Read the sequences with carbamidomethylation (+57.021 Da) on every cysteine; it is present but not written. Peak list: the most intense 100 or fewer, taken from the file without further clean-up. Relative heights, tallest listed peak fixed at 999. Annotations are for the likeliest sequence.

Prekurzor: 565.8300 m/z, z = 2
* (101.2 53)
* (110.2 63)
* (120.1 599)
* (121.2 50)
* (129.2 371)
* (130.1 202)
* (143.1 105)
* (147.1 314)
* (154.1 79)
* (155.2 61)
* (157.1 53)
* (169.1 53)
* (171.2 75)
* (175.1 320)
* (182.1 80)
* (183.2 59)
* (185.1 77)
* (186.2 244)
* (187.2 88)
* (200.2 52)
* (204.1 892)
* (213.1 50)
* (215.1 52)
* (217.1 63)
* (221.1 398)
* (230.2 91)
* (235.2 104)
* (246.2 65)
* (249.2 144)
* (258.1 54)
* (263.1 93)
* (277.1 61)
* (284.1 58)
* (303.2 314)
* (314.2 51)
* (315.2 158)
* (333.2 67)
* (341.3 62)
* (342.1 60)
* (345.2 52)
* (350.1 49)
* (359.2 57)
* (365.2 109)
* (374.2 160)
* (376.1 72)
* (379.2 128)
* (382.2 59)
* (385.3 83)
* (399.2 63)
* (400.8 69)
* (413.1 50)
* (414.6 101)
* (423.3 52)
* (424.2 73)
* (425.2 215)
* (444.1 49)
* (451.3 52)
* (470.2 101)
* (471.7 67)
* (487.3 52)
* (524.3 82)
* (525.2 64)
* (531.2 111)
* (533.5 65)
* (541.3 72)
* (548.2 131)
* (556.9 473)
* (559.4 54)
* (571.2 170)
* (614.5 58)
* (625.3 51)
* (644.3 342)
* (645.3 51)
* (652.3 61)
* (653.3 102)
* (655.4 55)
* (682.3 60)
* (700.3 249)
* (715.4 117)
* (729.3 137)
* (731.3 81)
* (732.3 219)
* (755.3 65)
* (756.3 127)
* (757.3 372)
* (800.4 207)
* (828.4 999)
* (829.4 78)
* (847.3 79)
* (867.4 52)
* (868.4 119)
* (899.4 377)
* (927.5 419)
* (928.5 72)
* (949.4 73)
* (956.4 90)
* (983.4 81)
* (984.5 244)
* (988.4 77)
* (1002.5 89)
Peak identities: 147.1 y1 +K, 204.1 y2 +G, 303.2 y3 +V, 374.2 y4 +A, 487.3 y5 +I, 365.2 y7^2+ +EI, 471.7 y9^2+ +RG, 345.2 b3 +STR, 531.2 b5 +GE, 644.3 b6 +I, 757.3 b7 +I, 379.2 b7^2+, 828.4 b8 +A, 927.5 b9 +V, 984.5 b10 +G, 470.2 y5-NH3, 800.4 a8, 729.3 y7 or a7, 556.9 precursor-H2O^2+, 645.3 b6 isotope, 829.4 b8 isotope, 928.5 b9 isotope
Best candidate: STRGEIIAVGK 0.99
Mods: none; Chemical formula: C48H87N15O16; Monoisotopic mass: 1129.6455 Da; Error: -0.1 ppm; Matched intensity: 41%; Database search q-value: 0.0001; Neutral mass: 1129.645 Da

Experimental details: This sample is of Salmonella phage SPN3US origin. Sample conditions: material: cells; medium: M9CA medium with glucose. The digesting enzyme was trypsin. Run on Orbitrap Fusion Lumos. Fragments were measured at unit resolution, so match them within 0.5 m/z.